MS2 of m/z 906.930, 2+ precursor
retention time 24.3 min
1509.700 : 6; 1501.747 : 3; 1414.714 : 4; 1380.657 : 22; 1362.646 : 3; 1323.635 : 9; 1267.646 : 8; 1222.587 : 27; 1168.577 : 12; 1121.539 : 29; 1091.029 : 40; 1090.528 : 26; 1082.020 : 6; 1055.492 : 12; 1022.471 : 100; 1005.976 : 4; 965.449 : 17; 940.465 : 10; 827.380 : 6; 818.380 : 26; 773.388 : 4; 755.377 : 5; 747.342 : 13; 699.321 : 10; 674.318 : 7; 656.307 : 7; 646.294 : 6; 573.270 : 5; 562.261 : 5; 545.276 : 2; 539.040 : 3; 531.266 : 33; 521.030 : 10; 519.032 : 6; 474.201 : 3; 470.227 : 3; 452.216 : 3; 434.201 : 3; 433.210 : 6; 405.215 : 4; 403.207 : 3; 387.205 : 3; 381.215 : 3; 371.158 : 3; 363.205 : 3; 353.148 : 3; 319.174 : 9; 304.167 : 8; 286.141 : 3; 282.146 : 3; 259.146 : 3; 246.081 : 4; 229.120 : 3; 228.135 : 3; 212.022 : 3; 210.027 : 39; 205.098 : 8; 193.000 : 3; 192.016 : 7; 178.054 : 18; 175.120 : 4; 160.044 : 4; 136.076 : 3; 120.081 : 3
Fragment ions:
175.120: y(1)
403.207: y(3)
531.266: y(5)
646.294: y(6)
747.342: y(7)
818.380: y(8)
965.449: y(9)
1022.471: y(10)
1121.539: y(11)
1222.587: y(12)
1323.635: y(13)
1380.657: y(14)
1509.700: y(15)
205.098: b(2)
304.167: b(3)
433.210: b(4)
1362.646: y(14)-H2O
573.270: b(6)-H2O
674.318: b(7)-H2O
773.388: b(8)-H2O
405.215: a(4)
229.120: internal VE
286.141: internal GVE
120.081: Imm-F
Shortlist:
- FGVEGTTVGFATDGANNR: confident
Modifications: none
Monoisotopic mass: 1811.8438 Da
Matched intensity: 53%
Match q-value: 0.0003
Observed mass: 1811.845 Da
Cleavage: one end was not made by the enzyme
Residues whose order the peaks leave open: F1-G2, G14-A15

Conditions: Organism of origin: Candidatus Kuenenia stuttgartensis. Sample conditions: run type: fraction series; strain: CSTR1; material: cell extract; extract: size exclusion fraction F3 (0.5 mL); fraction: F3. The protease used was trypsin. Instrument = Orbitrap Fusion; fragmentation = HCD.